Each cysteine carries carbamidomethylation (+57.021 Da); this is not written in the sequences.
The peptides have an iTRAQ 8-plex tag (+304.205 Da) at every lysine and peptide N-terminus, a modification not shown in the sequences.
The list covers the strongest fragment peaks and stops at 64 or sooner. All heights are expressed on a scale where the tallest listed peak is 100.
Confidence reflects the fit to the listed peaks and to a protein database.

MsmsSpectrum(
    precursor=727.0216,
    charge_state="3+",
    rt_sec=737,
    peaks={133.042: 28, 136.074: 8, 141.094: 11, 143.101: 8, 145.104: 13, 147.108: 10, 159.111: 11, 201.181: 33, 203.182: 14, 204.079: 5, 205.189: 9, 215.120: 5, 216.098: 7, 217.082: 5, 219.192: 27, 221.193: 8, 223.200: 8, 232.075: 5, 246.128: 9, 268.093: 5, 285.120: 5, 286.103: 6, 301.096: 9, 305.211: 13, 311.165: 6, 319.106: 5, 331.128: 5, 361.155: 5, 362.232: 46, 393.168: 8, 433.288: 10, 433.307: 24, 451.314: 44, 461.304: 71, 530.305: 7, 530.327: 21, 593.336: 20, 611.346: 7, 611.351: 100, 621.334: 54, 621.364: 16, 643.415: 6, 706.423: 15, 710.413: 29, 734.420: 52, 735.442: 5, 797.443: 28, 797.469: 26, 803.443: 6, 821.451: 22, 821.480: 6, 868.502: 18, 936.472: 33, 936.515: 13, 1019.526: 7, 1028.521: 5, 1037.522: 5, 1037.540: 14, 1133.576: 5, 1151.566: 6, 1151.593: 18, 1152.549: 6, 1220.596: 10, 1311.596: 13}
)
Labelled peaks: {"b2": 461.30, "b3": 621.33, "b4": 734.42, "b1": 362.23, "y1": 451.31, "b6": 936.47, "y3": 710.41, "y4": 797.44, "immonium C(cam)": 133.04, "a2": 433.31, "b5": 821.45, "a3": 593.34, "y5": 868.50, "a4": 706.42, "whole tag": 305.21, "b9": 1311.60, "internal CAS-H2O": 301.10, "internal TN": 216.10, "y2": 611.35, "b7-H2O": 1019.53, "b5-H2O": 803.44, "b8": 1151.57, "internal CA-CO": 204.08, "internal CAS": 319.11, "internal CA": 232.08, "internal DT": 217.08, "y6": 1028.52, "b7": 1037.52, "b8-H2O": 1133.58, "internal CLS": 361.16}
Likeliest peptide: GVCLSDTNCASVCK
Confidence: 99%
Competing matches: nothing close
Modifications: only the fixed ones; Calculated mass: 2178.0693 Da; Error: -12.1 ppm; Bond coverage: 13 of 13; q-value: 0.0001; Neutral mass: 2178.043 Da; Residues the ladder does not order: none

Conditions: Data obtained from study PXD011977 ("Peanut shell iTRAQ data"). This sample is of Arachis hypogaea origin. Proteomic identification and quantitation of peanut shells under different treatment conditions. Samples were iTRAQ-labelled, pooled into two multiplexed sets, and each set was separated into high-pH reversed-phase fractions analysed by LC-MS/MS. Conditions of this sample: run type: fraction series; material: shell; extract: high-pH reversed-phase peptide fraction; itraq channels: mixed treatment conditions. Enzymatic digestion was performed using trypsin. Instrument | TripleTOF 5600.